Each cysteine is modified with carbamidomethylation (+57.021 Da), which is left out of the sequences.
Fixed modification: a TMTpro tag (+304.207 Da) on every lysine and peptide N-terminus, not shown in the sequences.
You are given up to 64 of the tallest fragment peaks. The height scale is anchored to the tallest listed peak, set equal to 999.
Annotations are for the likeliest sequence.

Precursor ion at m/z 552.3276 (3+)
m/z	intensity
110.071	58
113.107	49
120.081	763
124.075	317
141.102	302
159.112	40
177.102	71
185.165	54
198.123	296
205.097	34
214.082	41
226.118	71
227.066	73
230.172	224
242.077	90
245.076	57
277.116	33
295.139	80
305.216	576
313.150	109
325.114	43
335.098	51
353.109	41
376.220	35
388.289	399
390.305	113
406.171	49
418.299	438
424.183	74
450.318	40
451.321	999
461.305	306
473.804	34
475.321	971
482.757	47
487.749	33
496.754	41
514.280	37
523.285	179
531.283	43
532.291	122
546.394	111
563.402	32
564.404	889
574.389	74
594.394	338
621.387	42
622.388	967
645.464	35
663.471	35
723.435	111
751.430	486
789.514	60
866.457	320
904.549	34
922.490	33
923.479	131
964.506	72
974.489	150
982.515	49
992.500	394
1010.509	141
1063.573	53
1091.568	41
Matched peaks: 451.321 [y1 +K], 564.404 [y2 +L], 663.471 [y3 +V], 789.514 [y5 +GS(-18.01)], 904.549 [y6 +D], 418.299 [b1 +L], 475.321 [b2 +G], 622.388 [b3 +F], 751.430 [b4 +E], 866.457 [b5 +D], 923.479 [b6 +G], 992.500 [b7 +S(-18.01)], 1091.568 [b8 +V], 546.394 [y2-H2O], 645.464 [y3-H2O], 974.489 [b7-H2O], 390.305 [a1], 594.394 [a3], 723.435 [a4], 964.506 [a7], 1063.573 [a8], 177.102 [internal GF-CO], 205.097 [internal GF], 226.118 [internal GS(-18.01)V], 227.066 [internal ED-H2O], 242.077 [internal DGS(-18.01)], 245.076 [internal ED], 277.116 [internal FE], 120.081 [Imm-F], 305.216 [whole tag]
Proposed peptides:
1) LGFEDGS(-18.01)VLK [0.90]
Monoisotopic mass: 1653.9587 Da; Bond coverage: 9 of 9; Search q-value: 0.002; Source protein: Ubiquitin carboxyl-terminal hydrolase isozyme L1 (UCHL1, P09936); Position in protein: 106-115; Neutral mass: 1653.961 Da

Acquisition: The specimen is from Homo sapiens. Sample details: material: cells. Digestion enzyme: trypsin. Fragmentation technique: HCD.